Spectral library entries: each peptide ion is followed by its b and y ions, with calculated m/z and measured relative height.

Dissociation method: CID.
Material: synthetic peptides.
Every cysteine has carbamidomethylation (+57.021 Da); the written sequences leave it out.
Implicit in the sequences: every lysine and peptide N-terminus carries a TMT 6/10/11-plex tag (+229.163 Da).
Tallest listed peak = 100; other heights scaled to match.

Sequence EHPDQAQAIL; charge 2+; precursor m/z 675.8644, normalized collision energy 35
Masse 418.709 Int. 2 "b5++"
Masse 454.227 Int. 4 "b6++"
Masse 496.272 Int. 8 "b2"
Masse 518.256 Int. 33 "b7++"
Masse 553.775 Int. 78 "b8++"
Masse 610.317 Int. 100 "b9++"
Masse 708.351 Int. 4 "b4"
Masse 836.410 Int. 3 "b5"
Masse 855.457 Int. 5 "y8"
Masse 907.447 Int. 4 "b6"
Masse 1035.506 Int. 1 "b7"
Masse 1106.543 Int. 1 "b8"

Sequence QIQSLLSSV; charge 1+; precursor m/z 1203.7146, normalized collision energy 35
Masse 358.229 Int. 5 "b1"
Masse 471.313 Int. 8 "b2"
Masse 599.371 Int. 21 "b3"
Masse 686.403 Int. 30 "b4"
Masse 799.488 Int. 68 "b5"
Masse 912.572 Int. 100 "b6"
Masse 999.604 Int. 70 "b7"
Masse 1086.636 Int. 30 "b8"

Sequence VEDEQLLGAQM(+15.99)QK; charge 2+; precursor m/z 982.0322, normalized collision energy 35
Masse 329.239 Int. 8 "b1"
Masse 376.276 Int. 83 "y1"
Masse 458.281 Int. 20 "b2"
Masse 504.334 Int. 10 "y2"
Masse 573.308 Int. 100 "b3"
Masse 631.360 Int. 10 "y9++"
Masse 651.370 Int. 10 "y3"
Masse 702.351 Int. 45 "b4"
Masse 753.395 Int. 25 "y11++"
Masse 779.428 Int. 15 "y4"
Masse 817.917 Int. 12 "y12++"
Masse 830.409 Int. 55 "b5"
Masse 850.465 Int. 22 "y5"
Masse 907.487 Int. 88 "y6"
Masse 943.493 Int. 70 "b6"
Masse 1020.571 Int. 27 "y7"
Masse 1056.578 Int. 95 "b7"
Masse 1113.599 Int. 20 "b8"
Masse 1133.655 Int. 20 "y8"
Masse 1184.636 Int. 27 "b9"
Masse 1261.714 Int. 10 "y9"
Masse 1312.695 Int. 25 "b10"
Masse 1390.756 Int. 43 "y10"
Masse 1459.730 Int. 2 "b11"
Masse 1505.783 Int. 8 "y11"
Masse 1587.789 Int. 10 "b12"
Masse 1634.826 Int. 5 "y12"

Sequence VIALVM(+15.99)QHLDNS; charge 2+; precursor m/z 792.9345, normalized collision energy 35
Masse 329.239 Int. 15 "b1"
Masse 430.682 Int. 2 "y7++"
Masse 442.323 Int. 15 "b2"
Masse 448.204 Int. 3 "y4"
Masse 480.216 Int. 2 "y8++"
Masse 513.360 Int. 18 "b3"
Masse 536.758 Int. 2 "y9++"
Masse 569.336 Int. 83 "b8++"
Masse 572.277 Int. 2 "y10++"
Masse 585.263 Int. 23 "y5"
Masse 625.878 Int. 50 "b9++"
Masse 626.444 Int. 54 "b4"
Masse 628.819 Int. 3 "y11++"
Masse 683.392 Int. 93 "b10++"
Masse 713.321 Int. 7 "y6"
Masse 725.512 Int. 86 "b5"
Masse 740.413 Int. 100 "b11++"
Masse 860.357 Int. 16 "y7"
Masse 872.548 Int. 25 "b6"
Masse 959.425 Int. 8 "y8"
Masse 1000.606 Int. 38 "b7"
Masse 1072.509 Int. 5 "y9"
Masse 1137.665 Int. 8 "b8"
Masse 1143.546 Int. 8 "y10"
Masse 1256.630 Int. 9 "y11"

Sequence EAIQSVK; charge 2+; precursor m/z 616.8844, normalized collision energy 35
Masse 345.721 Int. 5 "y4++"
Masse 359.213 Int. 67 "b1"
Masse 376.276 Int. 100 "y1"
Masse 402.263 Int. 16 "y5++"
Masse 430.250 Int. 66 "b2"
Masse 475.344 Int. 29 "y2"
Masse 543.334 Int. 90 "b3"
Masse 562.376 Int. 70 "y3"
Masse 671.393 Int. 44 "b4"
Masse 690.435 Int. 81 "y4"
Masse 758.425 Int. 28 "b5"
Masse 803.519 Int. 47 "y5"
Masse 857.493 Int. 35 "b6"
Masse 874.556 Int. 78 "y6"

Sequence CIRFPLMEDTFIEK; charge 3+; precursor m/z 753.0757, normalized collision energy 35
Masse 330.197 Int. 6 "b3++"
Masse 376.276 Int. 30 "y1"
Masse 390.201 Int. 4 "b1"
Masse 403.731 Int. 2 "b4++"
Masse 433.763 Int. 3 "y5++"
Masse 452.257 Int. 2 "b5++"
Masse 491.276 Int. 2 "y6++"
Masse 503.285 Int. 3 "b2"
Masse 505.318 Int. 26 "y2"
Masse 508.799 Int. 3 "b6++"
Masse 555.798 Int. 2 "y7++"
Masse 574.320 Int. 4 "b7++"
Masse 618.402 Int. 64 "y3"
Masse 621.318 Int. 2 "y8++"
Masse 638.841 Int. 14 "b8++"
Masse 659.386 Int. 7 "b3"
Masse 677.860 Int. 2 "y9++"
Masse 696.354 Int. 100 "b9++"
Masse 726.386 Int. 10 "y10++"
Masse 765.471 Int. 11 "y4"
Masse 799.921 Int. 2 "y11++"
Masse 806.454 Int. 13 "b4"
Masse 820.412 Int. 30 "b11++"
Masse 866.518 Int. 32 "y5"
Masse 876.954 Int. 14 "b12++"
Masse 877.971 Int. 12 "y12++"
Masse 903.507 Int. 6 "b5"
Masse 934.513 Int. 7 "y13++"
Masse 941.476 Int. 26 "b13++"
Masse 981.545 Int. 11 "y6"
Masse 1016.591 Int. 7 "b6"
Masse 1110.588 Int. 3 "y7"
Masse 1147.632 Int. 3 "b7"
Masse 1276.674 Int. 2 "b8"
Masse 1391.701 Int. 2 "b9"
Masse 1492.749 Int. 1 "b10"

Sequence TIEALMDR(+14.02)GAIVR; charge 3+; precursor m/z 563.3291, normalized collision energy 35
Masse 175.119 Int. 12 "y1"
Masse 274.187 Int. 3 "y2"
Masse 331.218 Int. 5 "b1"
Masse 343.227 Int. 51 "y6++"
Masse 387.271 Int. 2 "y3"
Masse 400.741 Int. 6 "y7++"
Masse 444.302 Int. 5 "b2"
Masse 458.309 Int. 11 "y4"
Masse 466.261 Int. 3 "y8++"
Masse 515.330 Int. 34 "y5"
Masse 522.803 Int. 15 "y9++"
Masse 558.321 Int. 15 "y10++"
Masse 573.345 Int. 17 "b3"
Masse 587.329 Int. 8 "b8++"
Masse 615.839 Int. 4 "b9++"
Masse 622.843 Int. 7 "y11++"
Masse 644.382 Int. 18 "b4"
Masse 651.358 Int. 29 "b10++"
Masse 679.385 Int. 10 "y12++"
Masse 685.447 Int. 8 "y6"
Masse 707.900 Int. 85 "b11++"
Masse 757.466 Int. 100 "b5"
Masse 800.474 Int. 1 "y7"
Masse 888.506 Int. 3 "b6"
Masse 1003.533 Int. 27 "b7"
Masse 1357.762 Int. 1 "y12"

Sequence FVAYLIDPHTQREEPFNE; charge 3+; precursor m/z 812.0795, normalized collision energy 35
Masse 506.225 Int. 8 "y4"
Masse 547.344 Int. 2 "b3"
Masse 635.267 Int. 2 "y5"
Masse 643.792 Int. 4 "y10++"
Masse 692.318 Int. 100 "y11++"
Masse 693.885 Int. 2 "b10++"
Masse 710.407 Int. 4 "b4"
Masse 749.831 Int. 3 "y12++"
Masse 757.914 Int. 3 "b11++"
Masse 823.492 Int. 4 "b5"
Masse 835.964 Int. 1 "b12++"
Masse 900.486 Int. 2 "b13++"
Masse 920.411 Int. 2 "y7"
Masse 936.576 Int. 3 "b6"
Masse 965.007 Int. 12 "b14++"
Masse 1048.469 Int. 2 "y8"
Masse 1051.603 Int. 65 "b7"
Masse 1087.068 Int. 4 "b16++"
Masse 1149.517 Int. 6 "y9"
Masse 1383.629 Int. 1 "y11"

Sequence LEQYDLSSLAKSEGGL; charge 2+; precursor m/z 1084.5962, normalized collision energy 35
Masse 343.254 Int. 6 "b1"
Masse 472.297 Int. 18 "b2"
Masse 600.355 Int. 17 "b3"
Masse 645.877 Int. 1 "y11++"
Masse 763.419 Int. 12 "b4"
Masse 819.477 Int. 20 "y6"
Masse 853.990 Int. 59 "b11++"
Masse 878.446 Int. 100 "b5"
Masse 890.514 Int. 25 "y7"
Masse 897.506 Int. 15 "b12++"
Masse 962.027 Int. 71 "b13++"
Masse 990.538 Int. 24 "b14++"
Masse 991.530 Int. 22 "b6"
Masse 1003.599 Int. 11 "y8"
Masse 1019.049 Int. 19 "b15++"
Masse 1090.631 Int. 10 "y9"
Masse 1165.594 Int. 7 "b8"
Masse 1177.663 Int. 27 "y10"
Masse 1278.678 Int. 9 "b9"
Masse 1290.747 Int. 62 "y11"
Masse 1349.715 Int. 14 "b10"
Masse 1405.774 Int. 15 "y12"
Masse 1568.837 Int. 11 "y13"
Masse 1696.896 Int. 7 "y14"
Masse 1825.938 Int. 8 "y15"

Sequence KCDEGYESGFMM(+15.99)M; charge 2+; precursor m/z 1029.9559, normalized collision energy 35
Masse 297.094 Int. 1 "y2"
Masse 428.134 Int. 4 "y3"
Masse 575.203 Int. 2 "y4"
Masse 587.428 Int. 10 "b1"
Masse 606.310 Int. 7 "b6++"
Masse 632.224 Int. 2 "y5"
Masse 670.831 Int. 20 "b7++"
Masse 714.347 Int. 13 "b8++"
Masse 719.256 Int. 8 "y6"
Masse 742.858 Int. 36 "b9++"
Masse 747.459 Int. 3 "b2"
Masse 816.392 Int. 90 "b10++"
Masse 848.299 Int. 4 "y7"
Masse 862.486 Int. 69 "b3"
Masse 881.913 Int. 100 "b11++"
Masse 955.430 Int. 51 "b12++"
Masse 991.528 Int. 18 "b4"
Masse 1011.362 Int. 8 "y8"
Masse 1048.550 Int. 6 "b5"
Masse 1068.384 Int. 2 "y9"
Masse 1197.426 Int. 9 "y10"
Masse 1211.613 Int. 18 "b6"
Masse 1312.453 Int. 2 "y11"
Masse 1340.656 Int. 32 "b7"
Masse 1427.688 Int. 10 "b8"
Masse 1472.484 Int. 2 "y12"
Masse 1484.709 Int. 7 "b9"
Masse 1631.778 Int. 16 "b10"
Masse 1762.818 Int. 8 "b11"

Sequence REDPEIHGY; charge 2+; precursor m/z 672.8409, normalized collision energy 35
Masse 358.174 Int. 1 "y6++"
Masse 376.162 Int. 12 "y3"
Masse 386.271 Int. 5 "b1"
Masse 428.722 Int. 4 "b5++"
Masse 485.264 Int. 4 "b6++"
Masse 489.246 Int. 8 "y4"
Masse 515.314 Int. 3 "b2"
Masse 553.793 Int. 23 "b7++"
Masse 582.304 Int. 11 "b8++"
Masse 630.341 Int. 100 "b3"
Masse 715.341 Int. 59 "y6"
Masse 830.368 Int. 2 "y7"
Masse 856.436 Int. 11 "b5"
Masse 969.520 Int. 14 "b6"

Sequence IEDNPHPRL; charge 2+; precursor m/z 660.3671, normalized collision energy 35
Masse 343.254 Int. 5 "b1"
Masse 385.256 Int. 7 "y3"
Masse 468.243 Int. 2 "b6++"
Masse 472.297 Int. 8 "b2"
Masse 489.244 Int. 1 "y8++"
Masse 516.769 Int. 1 "b7++"
Masse 522.315 Int. 2 "y4"
Masse 587.324 Int. 100 "b3"
Masse 594.820 Int. 6 "b8++"
Masse 619.367 Int. 10 "y5"
Masse 701.367 Int. 11 "b4"
Masse 733.410 Int. 87 "y6"
Masse 798.419 Int. 2 "b5"
Masse 848.437 Int. 6 "y7"
Masse 935.478 Int. 14 "b6"
Masse 977.480 Int. 6 "y8"

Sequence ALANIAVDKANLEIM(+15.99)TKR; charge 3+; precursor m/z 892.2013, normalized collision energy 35
Masse 599.371 Int. 14 "b4"
Masse 677.927 Int. 14 "b9++"
Masse 712.456 Int. 14 "b5"
Masse 770.467 Int. 29 "b11++"
Masse 839.508 Int. 100 "y10++"
Masse 882.561 Int. 14 "b7"
Masse 982.074 Int. 14 "y13++"
Masse 997.588 Int. 57 "b8"
Masse 1250.742 Int. 29 "b17++"

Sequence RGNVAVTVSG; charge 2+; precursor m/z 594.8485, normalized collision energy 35
Masse 262.140 Int. 1 "y3"
Masse 363.187 Int. 2 "y4"
Masse 364.224 Int. 17 "b5++"
Masse 386.271 Int. 2 "b1"
Masse 413.758 Int. 29 "b6++"
Masse 443.293 Int. 1 "b2"
Masse 464.282 Int. 100 "b7++"
Masse 513.817 Int. 47 "b8++"
Masse 533.293 Int. 2 "y6"
Masse 557.336 Int. 73 "b3"
Masse 656.404 Int. 4 "b4"
Masse 727.441 Int. 11 "b5"
Masse 826.510 Int. 24 "b6"
Masse 927.557 Int. 18 "b7"
Masse 1026.626 Int. 6 "b8"